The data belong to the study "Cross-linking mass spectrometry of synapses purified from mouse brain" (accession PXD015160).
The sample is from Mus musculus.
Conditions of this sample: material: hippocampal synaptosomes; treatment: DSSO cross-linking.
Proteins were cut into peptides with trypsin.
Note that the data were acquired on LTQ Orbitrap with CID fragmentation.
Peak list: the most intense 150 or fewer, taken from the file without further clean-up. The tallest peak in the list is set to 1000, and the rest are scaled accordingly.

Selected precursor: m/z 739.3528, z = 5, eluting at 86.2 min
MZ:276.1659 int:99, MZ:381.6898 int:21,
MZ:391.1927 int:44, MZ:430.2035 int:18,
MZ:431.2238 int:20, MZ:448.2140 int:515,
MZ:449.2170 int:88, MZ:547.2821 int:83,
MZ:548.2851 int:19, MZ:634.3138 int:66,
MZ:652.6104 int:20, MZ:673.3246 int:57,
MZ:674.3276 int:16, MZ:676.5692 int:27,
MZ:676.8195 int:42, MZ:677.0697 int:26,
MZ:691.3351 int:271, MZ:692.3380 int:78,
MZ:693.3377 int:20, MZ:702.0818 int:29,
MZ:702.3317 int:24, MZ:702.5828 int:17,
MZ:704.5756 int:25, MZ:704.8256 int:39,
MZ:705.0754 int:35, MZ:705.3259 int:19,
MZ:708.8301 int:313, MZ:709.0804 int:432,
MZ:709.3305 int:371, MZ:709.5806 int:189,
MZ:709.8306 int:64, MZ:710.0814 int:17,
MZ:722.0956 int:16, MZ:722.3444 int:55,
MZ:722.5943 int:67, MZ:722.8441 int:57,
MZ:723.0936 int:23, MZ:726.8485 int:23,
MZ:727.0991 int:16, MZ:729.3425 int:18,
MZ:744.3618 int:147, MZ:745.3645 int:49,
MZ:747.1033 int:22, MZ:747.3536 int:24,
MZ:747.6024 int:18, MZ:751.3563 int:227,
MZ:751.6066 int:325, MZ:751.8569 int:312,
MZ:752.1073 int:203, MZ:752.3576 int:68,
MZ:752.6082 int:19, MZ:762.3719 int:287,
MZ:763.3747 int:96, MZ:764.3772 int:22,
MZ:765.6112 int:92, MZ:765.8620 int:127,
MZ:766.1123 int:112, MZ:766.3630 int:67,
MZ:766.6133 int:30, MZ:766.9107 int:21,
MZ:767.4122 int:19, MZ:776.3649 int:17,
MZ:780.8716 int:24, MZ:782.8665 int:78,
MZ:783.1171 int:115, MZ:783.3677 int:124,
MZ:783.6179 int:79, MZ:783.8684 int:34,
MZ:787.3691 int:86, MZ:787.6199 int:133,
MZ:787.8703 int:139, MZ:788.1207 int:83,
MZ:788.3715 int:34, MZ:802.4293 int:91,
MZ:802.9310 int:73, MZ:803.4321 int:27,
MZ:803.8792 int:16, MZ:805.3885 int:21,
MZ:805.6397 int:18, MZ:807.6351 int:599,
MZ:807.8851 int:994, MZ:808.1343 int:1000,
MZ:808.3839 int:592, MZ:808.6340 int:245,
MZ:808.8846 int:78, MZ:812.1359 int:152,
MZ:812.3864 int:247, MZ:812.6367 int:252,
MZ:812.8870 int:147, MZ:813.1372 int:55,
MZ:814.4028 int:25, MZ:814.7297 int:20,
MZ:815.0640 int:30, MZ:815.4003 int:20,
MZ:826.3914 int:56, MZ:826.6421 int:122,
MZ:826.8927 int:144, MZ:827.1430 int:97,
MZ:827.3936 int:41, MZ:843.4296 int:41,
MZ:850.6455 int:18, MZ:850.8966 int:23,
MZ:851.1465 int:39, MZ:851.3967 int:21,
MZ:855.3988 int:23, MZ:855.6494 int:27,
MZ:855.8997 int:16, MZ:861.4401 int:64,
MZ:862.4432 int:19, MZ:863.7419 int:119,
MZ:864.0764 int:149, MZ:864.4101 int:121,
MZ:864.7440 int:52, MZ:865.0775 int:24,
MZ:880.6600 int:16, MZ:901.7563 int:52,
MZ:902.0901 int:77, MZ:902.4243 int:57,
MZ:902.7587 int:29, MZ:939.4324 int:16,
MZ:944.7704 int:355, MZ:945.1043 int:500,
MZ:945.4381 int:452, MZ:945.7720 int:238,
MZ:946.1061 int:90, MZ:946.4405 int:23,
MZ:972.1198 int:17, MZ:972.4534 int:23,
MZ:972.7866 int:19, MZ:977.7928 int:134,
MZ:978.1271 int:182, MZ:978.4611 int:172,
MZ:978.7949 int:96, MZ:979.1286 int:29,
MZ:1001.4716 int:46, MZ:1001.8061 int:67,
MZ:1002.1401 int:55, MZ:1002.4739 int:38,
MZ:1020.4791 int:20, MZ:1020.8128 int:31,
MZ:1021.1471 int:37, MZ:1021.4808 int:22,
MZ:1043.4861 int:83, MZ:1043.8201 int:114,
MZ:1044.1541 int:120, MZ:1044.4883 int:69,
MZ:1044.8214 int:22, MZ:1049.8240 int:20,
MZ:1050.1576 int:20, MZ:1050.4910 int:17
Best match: SEINRVDAHGNILLAPM(ox)DVHNEM(ox)NEVAGSVGDTR - 90%
Modifications: oxidation on M17 and oxidation on M23 | Elemental formula: C151H246N48O56S2 | Error: -1.2 ppm | Explained intensity: 35% | Precursor neutral mass: 3691.728 Da | Residues the ladder does not order: S1-D7, A8-L14, P16-M23, T33-R34
Assigned peaks:
  276.17 y2
  381.69 y8(2+)
  391.19 y3
  430.20 y4-H2O
  431.22 y9(2+)
  448.21 y4
  449.22 y4 iso1
  547.28 y5
  548.29 y5 iso1
  634.31 y6
  673.32 y7-H2O
  674.33 y7-H2O iso1
  691.34 y7
  692.34 y7 iso1
  693.34 y7 iso2
  744.36 y8-H2O
  745.36 y8-H2O iso1
  762.37 y8
  763.37 y8 iso1
  764.38 y8 iso2
  766.91 b14(2+)
  767.41 b14(2+) iso1
  802.43 b15(2+)
  802.93 b15(2+) iso1
  803.43 b15(2+) iso2
  814.40 b7
  815.40 b7 iso1
  843.43 y9-H2O
  861.44 y9
  862.44 y9 iso1
  863.74 b23(3+)
  864.08 b23(3+) iso1
  864.41 b23(3+) iso2
  864.74 b23(3+) iso3
  901.76 b24(3+)
  902.09 b24(3+) iso1
  902.42 b24(3+) iso2
  902.76 b24(3+) iso3
  944.77 b25(3+)
  945.10 b25(3+) iso1
  945.44 b25(3+) iso2
  945.77 b25(3+) iso3
  977.79 b26(3+)
  978.13 b26(3+) iso1
  978.46 b26(3+) iso2
  978.79 b26(3+) iso3
  1001.47 b27(3+)
  1001.81 b27(3+) iso1
  1002.14 b27(3+) iso2
  1002.47 b27(3+) iso3
  1020.48 b28(3+)
  1020.81 b28(3+) iso1
  1021.15 b28(3+) iso2
  1021.48 b28(3+) iso3